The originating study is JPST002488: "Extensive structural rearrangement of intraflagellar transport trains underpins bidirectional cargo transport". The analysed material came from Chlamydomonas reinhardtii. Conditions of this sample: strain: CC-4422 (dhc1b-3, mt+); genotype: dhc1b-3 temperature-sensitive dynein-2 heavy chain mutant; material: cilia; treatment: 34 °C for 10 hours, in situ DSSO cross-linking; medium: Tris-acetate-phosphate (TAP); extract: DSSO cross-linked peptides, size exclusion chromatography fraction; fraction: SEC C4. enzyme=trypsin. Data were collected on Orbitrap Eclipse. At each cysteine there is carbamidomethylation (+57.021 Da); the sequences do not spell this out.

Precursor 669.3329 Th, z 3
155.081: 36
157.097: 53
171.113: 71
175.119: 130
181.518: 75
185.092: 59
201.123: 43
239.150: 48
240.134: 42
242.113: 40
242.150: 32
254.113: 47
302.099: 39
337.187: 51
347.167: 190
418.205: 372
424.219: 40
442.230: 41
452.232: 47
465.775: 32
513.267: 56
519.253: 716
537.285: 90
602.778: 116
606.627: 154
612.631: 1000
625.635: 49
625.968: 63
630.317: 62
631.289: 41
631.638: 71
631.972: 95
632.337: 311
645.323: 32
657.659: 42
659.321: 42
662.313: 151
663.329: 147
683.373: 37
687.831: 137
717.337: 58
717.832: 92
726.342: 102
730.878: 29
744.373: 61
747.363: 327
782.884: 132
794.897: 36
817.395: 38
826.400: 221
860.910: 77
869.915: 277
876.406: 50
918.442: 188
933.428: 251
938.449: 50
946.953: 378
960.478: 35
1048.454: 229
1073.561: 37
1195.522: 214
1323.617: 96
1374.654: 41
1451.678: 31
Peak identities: 175.119 (y(1)), 347.167 (y(3)), 418.205 (y(4)), 519.253 (y(5)), 632.337 (y(6)), 747.363 (y(7)), 876.406 (y(8)), 933.428 (y(9)), 1048.454 (y(10)), 1195.522 (y(11)), 1323.617 (y(12)), 662.313 (y(12)^2+), 1451.678 (y(13)), 726.342 (y(13)^2+), 782.884 (y(14)^2+), 826.400 (y(15)^2+), 869.915 (y(16)^2+), 918.442 (y(17)^2+), 612.631 (y(17)^3+), 946.953 (y(18)^2+), 631.638 (y(18)^3+), 171.113 (b(2)), 442.230 (b(5)), 683.373 (b(7)), 1073.561 (b(10)), 537.285 (b(10)^2+), 630.317 (b(12)^2+), 1374.654 (b(13)), 687.831 (b(13)^2+), 744.373 (b(14)^2+), 794.897 (b(15)^2+), 717.337 (y(13)-H2O^2+), 717.832 (y(13)-NH3^2+), 817.395 (y(15)-H2O^2+), 860.910 (y(16)-H2O^2+), 938.449 (y(18)-NH3^2+), 337.187 (b(4)-H2O), 424.219 (b(5)-H2O), 663.329 (precursor-H2O^3+), 155.081 (GP internal), 157.097 (PS-CO internal), 185.092 (PS internal), 201.123 (SL internal), 242.113 (GPS internal), 242.150 (LQ internal), 302.099 (DGE internal), 513.267 (PSSLQ internal), 631.972 (y(18)^3+ isotope)
Candidate: LGPSSLQKFDGEDLTAGDR
P(correct): 99%
PTMs: none; Elemental formula: C85H136N24O32; Precursor mass error: +0.8 ppm; Matched intensity: 89%; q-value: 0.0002; Residues whose order the peaks leave open: G17-D18